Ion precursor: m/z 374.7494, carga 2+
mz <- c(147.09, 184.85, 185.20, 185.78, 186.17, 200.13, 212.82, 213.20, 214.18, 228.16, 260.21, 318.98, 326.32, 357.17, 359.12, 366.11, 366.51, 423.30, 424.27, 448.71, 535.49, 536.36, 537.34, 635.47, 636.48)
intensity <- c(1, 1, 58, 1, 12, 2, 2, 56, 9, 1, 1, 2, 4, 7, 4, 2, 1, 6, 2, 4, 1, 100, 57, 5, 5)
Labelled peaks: y4 at 423.30; y5 at 536.36; y6 at 635.47; b3 at 326.32; a2 at 185.20; y2 or b2 at 213.20; y4 M+1 at 424.27
Candidate: LVLLPPP (prob. 40%); LVILPPP (prob. 40%)
Observed mass: 747.484 Da

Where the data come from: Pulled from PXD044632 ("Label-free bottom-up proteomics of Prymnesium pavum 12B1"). In terms of species, the sample is from Prymnesium parvum. Bottom-up label-free proteomics of the haptophyte alga Prymnesium parvum strain 12B1, aimed at finding tryptic peptides that confirm expression of the putative giant PKZILLA polyketide synthase proteins. One cell pellet was digested and injected three times as technical replicates. Sample conditions: strain: 12B1; material: lyophilized cell pellet; extract: tryptic peptides (urea/SDS lysate). The digestion used trypsin. Instrument: Orbitrap Fusion (fragmentation by CID). Expect fragment mass errors of up to 0.5 m/z.